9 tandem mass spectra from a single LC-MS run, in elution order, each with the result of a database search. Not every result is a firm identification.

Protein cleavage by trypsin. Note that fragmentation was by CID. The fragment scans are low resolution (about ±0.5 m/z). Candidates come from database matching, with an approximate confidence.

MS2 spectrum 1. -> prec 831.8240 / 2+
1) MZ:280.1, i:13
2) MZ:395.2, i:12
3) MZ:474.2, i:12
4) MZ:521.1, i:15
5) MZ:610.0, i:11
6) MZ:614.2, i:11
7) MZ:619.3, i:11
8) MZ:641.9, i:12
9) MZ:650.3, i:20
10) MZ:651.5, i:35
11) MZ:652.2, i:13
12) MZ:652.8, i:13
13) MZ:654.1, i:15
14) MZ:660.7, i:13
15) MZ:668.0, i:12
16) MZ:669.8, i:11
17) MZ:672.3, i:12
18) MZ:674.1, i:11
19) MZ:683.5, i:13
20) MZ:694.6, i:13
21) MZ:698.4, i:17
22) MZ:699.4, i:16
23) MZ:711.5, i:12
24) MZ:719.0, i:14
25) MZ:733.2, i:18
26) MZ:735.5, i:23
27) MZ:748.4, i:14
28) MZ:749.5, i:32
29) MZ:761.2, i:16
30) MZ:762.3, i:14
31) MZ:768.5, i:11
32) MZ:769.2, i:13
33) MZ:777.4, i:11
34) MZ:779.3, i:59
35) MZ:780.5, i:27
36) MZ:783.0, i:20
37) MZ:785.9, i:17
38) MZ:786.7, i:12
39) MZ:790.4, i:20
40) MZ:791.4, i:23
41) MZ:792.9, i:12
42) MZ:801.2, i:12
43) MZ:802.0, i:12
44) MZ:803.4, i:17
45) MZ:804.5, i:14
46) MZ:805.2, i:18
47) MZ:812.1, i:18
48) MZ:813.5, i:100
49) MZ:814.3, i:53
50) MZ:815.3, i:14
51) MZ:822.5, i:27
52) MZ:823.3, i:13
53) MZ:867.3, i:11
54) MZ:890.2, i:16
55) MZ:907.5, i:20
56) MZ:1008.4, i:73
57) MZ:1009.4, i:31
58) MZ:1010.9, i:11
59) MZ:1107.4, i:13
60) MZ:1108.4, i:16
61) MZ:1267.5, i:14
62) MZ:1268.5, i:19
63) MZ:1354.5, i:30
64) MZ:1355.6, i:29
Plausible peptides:
#1 C[+57.0215]FSC[+57.0215]VTQEEDDSGK via the M+1 peak | almost certain
Marked peaks: 280.1 (a2); 395.2 (b3); 521.1 (y5); 650.3 (y6); 654.1 (b5); 779.3 (y7); 780.5 (y7 M+1); 822.5 (precursor-H2O²⁺); 907.5 (y8); 1008.4 (y9); 1009.4 (y9 M+1); 1107.4 (y10); 1267.5 (y11); 1354.5 (y12); 1355.6 (y12 M+1)

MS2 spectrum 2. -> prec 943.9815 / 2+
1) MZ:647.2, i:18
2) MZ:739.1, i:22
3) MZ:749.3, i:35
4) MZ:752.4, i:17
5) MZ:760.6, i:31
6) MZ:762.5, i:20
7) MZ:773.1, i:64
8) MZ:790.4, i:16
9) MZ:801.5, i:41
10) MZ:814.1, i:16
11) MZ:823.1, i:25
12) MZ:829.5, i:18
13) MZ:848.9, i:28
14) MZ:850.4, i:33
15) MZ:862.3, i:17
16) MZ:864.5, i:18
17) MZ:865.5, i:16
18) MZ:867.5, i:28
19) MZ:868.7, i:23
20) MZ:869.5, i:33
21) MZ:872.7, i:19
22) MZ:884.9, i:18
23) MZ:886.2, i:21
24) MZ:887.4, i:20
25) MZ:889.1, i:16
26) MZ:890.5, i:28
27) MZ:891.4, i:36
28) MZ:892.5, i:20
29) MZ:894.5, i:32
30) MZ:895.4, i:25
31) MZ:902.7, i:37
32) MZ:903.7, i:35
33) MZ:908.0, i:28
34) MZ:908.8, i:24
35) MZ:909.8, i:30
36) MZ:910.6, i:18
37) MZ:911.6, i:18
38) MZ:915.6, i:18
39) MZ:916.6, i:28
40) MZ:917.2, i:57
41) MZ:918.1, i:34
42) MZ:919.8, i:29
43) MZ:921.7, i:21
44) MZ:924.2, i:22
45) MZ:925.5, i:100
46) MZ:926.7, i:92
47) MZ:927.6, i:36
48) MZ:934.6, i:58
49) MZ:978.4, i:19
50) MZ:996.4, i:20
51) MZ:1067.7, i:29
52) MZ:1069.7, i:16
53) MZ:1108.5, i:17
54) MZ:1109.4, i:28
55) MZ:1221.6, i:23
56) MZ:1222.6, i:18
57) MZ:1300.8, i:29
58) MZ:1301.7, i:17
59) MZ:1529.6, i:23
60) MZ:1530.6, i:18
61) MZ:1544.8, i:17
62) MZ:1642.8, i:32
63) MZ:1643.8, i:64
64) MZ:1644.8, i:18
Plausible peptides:
#1 SLAETYLLQEEHDIPK via the M+1 peak | about even
Marked peaks: 647.2 (b6-H2O); 867.5 (y7); 891.4 (b8); 892.5 (b8 M+1); 934.6 (precursor-H2O²⁺); 978.4 (y8-NH3); 1108.5 (y9); 1221.6 (y10); 1222.6 (y10 M+1); 1529.6 (b13); 1530.6 (b13 M+1); 1642.8 (b14)

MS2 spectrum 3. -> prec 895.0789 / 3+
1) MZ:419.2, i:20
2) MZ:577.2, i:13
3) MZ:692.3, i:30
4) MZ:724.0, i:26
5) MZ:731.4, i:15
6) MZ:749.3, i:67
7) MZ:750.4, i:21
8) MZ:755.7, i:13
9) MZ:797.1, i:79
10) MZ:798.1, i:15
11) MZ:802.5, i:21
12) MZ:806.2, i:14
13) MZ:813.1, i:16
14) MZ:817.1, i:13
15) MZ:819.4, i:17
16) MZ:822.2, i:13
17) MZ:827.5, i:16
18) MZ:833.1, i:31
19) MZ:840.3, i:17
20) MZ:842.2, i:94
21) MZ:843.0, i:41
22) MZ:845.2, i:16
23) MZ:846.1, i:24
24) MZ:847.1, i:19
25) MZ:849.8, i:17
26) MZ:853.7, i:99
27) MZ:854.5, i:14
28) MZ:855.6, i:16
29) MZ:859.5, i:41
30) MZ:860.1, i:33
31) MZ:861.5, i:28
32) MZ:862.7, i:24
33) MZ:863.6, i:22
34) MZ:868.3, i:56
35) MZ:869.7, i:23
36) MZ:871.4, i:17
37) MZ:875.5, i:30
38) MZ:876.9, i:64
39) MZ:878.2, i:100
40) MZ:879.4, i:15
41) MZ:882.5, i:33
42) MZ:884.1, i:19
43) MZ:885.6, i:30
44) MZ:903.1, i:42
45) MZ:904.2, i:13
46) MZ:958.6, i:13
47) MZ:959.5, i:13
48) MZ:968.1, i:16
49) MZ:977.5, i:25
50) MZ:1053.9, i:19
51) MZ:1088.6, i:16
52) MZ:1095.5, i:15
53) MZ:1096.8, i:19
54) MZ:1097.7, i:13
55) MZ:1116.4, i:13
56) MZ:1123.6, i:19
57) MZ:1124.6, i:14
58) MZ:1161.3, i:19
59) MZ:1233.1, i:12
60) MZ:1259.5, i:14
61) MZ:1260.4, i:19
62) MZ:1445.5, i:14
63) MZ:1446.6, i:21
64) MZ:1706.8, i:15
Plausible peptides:
#1 LADC[+57.0215]ASSNPAESEIFIVEGDSAGGSAK via the M+1 peak | highly likely
Marked peaks: 419.2 (y5); 577.2 (y7); 692.3 (y8); 731.4 (y9-H2O or y15-H2O²⁺); 749.3 (y9); 750.4 (y9 M+1); 797.1 (b15²⁺); 819.4 (b8); 853.7 (b16²⁺); 878.2 (y10); 884.1 (y18²⁺); 903.1 (b17²⁺); 958.6 (b18-H2O²⁺); 977.5 (y11); 1053.9 (b20²⁺); 1116.4 (b11); 1123.6 (b22-H2O²⁺); 1161.3 (b23²⁺); 1233.1 (b25²⁺); 1259.5 (b26-H2O²⁺); 1445.5 (b14)

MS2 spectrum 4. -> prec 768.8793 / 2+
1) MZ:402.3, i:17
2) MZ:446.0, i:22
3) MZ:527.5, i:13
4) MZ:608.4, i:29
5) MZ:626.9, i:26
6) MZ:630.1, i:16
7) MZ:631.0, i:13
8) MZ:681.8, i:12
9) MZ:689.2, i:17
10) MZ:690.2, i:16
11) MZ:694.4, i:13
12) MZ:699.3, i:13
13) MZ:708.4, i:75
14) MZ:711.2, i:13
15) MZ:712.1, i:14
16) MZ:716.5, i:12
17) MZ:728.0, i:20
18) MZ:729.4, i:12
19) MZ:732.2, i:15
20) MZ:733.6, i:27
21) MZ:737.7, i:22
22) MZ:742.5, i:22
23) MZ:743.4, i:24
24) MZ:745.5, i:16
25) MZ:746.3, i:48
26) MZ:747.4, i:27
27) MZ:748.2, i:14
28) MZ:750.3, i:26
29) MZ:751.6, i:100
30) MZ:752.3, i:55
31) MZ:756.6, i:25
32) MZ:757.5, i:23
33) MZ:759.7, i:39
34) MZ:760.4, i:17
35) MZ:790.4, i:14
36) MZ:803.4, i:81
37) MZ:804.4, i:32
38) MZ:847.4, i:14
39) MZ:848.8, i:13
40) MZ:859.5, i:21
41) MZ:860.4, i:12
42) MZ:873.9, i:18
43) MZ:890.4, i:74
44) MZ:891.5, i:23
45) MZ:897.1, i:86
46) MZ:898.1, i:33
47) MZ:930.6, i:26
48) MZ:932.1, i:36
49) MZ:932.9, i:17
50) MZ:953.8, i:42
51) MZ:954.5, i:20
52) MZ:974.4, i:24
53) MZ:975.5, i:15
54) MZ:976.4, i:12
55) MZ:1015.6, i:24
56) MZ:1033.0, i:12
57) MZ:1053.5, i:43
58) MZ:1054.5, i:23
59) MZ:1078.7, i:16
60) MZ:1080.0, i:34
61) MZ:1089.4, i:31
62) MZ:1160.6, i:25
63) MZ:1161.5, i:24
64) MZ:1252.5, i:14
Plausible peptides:
#1 FEVWDLGGQESLR via the M+1 peak | highly likely
Marked peaks: 689.2 (y6); 729.4 (y7-NH3); 746.3 (y7); 747.4 (y7 M+1); 759.7 (precursor-H2O²⁺); 790.4 (b6); 847.4 (b7); 859.5 (y8); 860.4 (y8 M+1); 974.4 (y9); 975.5 (y9 M+1); 1160.6 (y10)

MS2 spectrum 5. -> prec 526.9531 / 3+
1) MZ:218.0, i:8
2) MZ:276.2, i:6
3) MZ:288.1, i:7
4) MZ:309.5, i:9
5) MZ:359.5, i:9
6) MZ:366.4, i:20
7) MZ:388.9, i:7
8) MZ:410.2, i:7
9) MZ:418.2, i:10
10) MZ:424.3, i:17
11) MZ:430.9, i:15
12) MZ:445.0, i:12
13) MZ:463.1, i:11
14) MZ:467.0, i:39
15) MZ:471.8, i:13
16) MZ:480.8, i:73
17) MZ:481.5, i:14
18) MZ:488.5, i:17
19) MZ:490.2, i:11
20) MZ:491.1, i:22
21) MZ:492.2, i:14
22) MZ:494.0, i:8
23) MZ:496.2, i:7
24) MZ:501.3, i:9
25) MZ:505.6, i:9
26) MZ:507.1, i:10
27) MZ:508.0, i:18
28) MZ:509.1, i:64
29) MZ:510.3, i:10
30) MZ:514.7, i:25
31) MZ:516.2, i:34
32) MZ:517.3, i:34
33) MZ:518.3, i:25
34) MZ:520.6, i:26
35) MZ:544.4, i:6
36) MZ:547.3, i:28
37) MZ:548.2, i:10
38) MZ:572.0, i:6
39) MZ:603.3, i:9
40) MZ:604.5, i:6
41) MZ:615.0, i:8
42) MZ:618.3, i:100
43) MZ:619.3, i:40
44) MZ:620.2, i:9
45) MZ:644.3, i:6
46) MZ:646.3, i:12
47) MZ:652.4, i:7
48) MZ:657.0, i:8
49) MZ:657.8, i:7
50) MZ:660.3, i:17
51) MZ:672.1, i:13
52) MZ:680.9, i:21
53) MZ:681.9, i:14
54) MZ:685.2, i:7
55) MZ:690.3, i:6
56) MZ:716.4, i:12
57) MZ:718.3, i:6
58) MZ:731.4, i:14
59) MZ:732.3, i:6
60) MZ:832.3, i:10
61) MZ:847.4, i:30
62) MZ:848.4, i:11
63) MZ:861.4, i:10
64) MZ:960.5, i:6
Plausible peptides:
#1 FKDLVDEIAESLAK via the M+1 peak | almost certain
Marked peaks: 218.0 (y2); 276.2 (b2); 366.4 (y7²⁺); 418.2 (y4); 424.3 (b7²⁺); 430.9 (y8²⁺); 471.8 (b8-H2O²⁺ or y13-H2O³⁺); 480.8 (b8²⁺); 488.5 (y9²⁺); 516.2 (b9²⁺); 520.6 (precursor-H2O³⁺); 547.3 (y5); 548.2 (y5 M+1); 603.3 (b5); 618.3 (y6); 619.3 (y6 M+1); 672.1 (b12-H2O²⁺); 680.9 (b12²⁺); 718.3 (b6); 731.4 (y7); 732.3 (y7 M+1); 847.4 (b7); 848.4 (b7 M+1); 960.5 (b8)

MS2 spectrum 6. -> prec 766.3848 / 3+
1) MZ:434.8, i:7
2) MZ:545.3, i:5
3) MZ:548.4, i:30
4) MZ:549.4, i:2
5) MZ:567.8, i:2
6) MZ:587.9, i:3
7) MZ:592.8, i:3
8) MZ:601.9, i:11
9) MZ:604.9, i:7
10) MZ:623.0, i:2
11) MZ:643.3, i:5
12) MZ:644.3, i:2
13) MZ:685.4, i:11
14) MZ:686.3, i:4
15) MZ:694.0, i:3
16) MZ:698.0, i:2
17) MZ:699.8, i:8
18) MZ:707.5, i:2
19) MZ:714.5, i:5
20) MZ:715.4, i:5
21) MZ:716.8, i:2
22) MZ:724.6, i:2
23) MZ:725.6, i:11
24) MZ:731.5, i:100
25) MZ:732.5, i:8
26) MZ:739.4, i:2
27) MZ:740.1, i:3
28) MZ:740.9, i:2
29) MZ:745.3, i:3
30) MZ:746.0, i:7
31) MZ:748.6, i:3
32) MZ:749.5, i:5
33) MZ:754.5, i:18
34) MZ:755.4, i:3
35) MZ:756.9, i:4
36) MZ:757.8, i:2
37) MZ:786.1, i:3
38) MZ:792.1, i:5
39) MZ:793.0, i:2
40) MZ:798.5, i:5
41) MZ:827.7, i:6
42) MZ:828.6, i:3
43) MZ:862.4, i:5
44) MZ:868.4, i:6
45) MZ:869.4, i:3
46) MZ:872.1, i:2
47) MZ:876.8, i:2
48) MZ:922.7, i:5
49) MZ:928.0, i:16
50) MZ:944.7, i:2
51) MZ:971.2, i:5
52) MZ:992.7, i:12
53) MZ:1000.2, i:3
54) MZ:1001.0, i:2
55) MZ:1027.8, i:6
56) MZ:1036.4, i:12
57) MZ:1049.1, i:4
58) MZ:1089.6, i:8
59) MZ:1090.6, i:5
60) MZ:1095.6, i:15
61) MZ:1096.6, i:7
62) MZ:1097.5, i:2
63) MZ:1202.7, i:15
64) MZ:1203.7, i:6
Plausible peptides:
#1 LSPVFVAGPNMDEAPPVWVDR via the M+1 peak | less likely
Marked peaks: 548.4 (b11-H2O²⁺); 643.3 (b6); 644.3 (b6 M+1); 792.1 (y14²⁺); 1095.6 (b11-H2O); 1096.6 (b11-H2O M+1)

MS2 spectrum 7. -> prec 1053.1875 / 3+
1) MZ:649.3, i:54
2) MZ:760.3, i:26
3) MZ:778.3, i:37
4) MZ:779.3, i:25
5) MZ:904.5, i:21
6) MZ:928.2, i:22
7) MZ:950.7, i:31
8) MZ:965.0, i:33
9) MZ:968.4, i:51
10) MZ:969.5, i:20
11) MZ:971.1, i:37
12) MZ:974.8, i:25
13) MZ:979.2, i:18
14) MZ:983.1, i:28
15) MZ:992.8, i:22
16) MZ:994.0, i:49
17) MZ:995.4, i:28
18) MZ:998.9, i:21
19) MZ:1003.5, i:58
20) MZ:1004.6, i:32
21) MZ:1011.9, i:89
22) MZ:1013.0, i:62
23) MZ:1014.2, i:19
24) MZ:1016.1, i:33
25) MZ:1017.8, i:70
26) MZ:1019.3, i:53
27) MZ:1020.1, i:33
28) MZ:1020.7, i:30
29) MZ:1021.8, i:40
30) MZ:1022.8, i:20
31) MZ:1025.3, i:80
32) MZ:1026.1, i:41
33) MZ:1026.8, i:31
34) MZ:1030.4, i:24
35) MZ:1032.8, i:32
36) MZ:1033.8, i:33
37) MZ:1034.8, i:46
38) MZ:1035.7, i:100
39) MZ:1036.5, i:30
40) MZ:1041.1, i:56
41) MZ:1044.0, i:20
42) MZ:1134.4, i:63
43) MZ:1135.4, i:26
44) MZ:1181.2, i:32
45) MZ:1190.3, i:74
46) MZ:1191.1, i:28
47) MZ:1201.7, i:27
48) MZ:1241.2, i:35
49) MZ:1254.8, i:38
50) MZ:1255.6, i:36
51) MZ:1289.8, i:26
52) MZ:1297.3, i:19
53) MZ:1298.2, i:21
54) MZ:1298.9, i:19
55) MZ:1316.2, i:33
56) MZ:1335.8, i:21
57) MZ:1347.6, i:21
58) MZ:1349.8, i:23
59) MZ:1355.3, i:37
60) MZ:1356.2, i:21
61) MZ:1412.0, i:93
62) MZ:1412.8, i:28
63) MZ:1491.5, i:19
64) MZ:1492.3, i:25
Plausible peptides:
#1 VHQVVLPEDAVDYETLTLDQIESNIC[+57.0215]R via the M+1 peak | almost certain
Marked peaks: 649.3 (y5); 760.3 (y6-H2O); 778.3 (y6); 928.2 (y15²⁺); 1011.9 (b18²⁺); 1019.3 (y8); 1020.1 (y8 M+1); 1034.8 (y17²⁺); 1134.4 (y9); 1135.4 (y9 M+1); 1190.3 (b21²⁺); 1241.2 (y21²⁺); 1254.8 (b22²⁺); 1347.6 (y23²⁺); 1355.3 (b24²⁺); 1412.0 (b25²⁺); 1491.5 (b26²⁺)

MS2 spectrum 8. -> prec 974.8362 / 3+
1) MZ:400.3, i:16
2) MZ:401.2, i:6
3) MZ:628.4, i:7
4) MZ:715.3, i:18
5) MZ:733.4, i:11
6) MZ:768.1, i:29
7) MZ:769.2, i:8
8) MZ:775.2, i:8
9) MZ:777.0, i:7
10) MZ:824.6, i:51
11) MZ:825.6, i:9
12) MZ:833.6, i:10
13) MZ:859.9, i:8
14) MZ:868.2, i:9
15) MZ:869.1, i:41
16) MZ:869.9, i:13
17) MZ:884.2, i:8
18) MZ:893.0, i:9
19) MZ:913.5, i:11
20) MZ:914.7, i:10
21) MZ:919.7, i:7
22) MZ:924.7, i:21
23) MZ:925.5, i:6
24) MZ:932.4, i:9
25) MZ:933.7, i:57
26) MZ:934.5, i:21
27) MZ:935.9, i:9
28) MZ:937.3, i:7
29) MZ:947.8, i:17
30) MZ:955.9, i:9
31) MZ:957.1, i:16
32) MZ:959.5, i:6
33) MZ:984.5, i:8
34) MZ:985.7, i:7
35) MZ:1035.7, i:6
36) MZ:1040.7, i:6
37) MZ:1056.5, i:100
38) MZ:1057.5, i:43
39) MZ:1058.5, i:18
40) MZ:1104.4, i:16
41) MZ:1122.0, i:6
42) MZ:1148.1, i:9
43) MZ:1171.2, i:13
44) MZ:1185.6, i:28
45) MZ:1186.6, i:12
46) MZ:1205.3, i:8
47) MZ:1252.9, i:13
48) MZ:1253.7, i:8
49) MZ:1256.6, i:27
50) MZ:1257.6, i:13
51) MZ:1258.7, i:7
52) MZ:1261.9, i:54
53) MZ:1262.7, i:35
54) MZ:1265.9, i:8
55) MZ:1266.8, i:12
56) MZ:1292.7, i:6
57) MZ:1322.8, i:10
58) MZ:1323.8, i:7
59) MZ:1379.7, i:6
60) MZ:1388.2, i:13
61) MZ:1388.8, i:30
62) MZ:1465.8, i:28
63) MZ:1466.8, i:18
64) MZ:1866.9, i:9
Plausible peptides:
#1 MVLAASGLEHDELVSIAEPMLSDLPGVK via the M+1 peak | highly likely
Marked peaks: 400.3 (y4); 628.4 (y6); 715.3 (y7); 733.4 (b14²⁺); 768.1 (b15-H2O²⁺); 777.0 (b15²⁺); 824.6 (b16-H2O²⁺); 833.6 (b16²⁺); 859.9 (b17-H2O²⁺); 869.1 (b17²⁺); 924.7 (b18-H2O²⁺); 933.7 (b18²⁺); 957.1 (y18²⁺); 959.5 (y9); 1056.5 (y10); 1057.5 (y10 M+1); 1104.4 (b21²⁺); 1185.6 (y11); 1186.6 (y11 M+1); 1205.3 (b23²⁺); 1252.9 (b24-H2O²⁺); 1256.6 (y12); 1257.6 (y12 M+1); 1261.9 (b24²⁺); 1388.2 (b27²⁺); 1465.8 (b14); 1466.8 (b14 M+1)

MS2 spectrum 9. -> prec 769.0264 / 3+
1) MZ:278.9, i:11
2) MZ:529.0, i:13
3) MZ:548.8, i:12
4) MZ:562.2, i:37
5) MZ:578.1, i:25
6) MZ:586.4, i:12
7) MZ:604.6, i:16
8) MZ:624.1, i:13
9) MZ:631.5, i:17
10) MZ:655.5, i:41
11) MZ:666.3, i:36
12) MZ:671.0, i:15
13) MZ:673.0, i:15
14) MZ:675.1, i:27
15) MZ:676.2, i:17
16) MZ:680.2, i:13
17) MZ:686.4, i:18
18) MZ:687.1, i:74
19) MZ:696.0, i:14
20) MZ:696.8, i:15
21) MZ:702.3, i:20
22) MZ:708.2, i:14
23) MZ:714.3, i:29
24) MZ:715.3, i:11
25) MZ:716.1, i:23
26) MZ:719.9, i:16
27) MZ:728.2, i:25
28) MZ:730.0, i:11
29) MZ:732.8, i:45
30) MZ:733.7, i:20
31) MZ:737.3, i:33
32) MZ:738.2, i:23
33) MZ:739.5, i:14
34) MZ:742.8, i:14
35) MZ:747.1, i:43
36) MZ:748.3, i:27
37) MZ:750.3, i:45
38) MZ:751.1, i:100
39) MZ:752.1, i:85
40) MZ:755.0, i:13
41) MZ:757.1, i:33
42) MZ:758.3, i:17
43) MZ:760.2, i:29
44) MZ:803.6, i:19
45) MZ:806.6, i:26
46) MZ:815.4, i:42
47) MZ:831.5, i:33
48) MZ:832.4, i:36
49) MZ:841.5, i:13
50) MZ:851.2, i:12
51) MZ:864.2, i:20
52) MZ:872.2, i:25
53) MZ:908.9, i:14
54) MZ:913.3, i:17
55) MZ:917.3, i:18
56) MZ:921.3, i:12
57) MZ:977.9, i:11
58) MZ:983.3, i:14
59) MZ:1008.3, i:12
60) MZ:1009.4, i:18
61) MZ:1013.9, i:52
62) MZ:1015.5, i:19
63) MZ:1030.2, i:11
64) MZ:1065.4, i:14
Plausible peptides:
#1 DYADLTAYFAEAAAGVLNDADK via the M+1 peak | highly likely
Marked peaks: 278.9 (b2); 562.2 (y5); 578.1 (b5); 666.3 (b12²⁺); 675.1 (y6); 696.8 (y14²⁺); 737.3 (b14²⁺); 750.3 (b7); 815.4 (b16²⁺); 831.5 (y8); 864.2 (y17²⁺); 872.2 (b17²⁺); 913.3 (b8); 1013.9 (y20²⁺)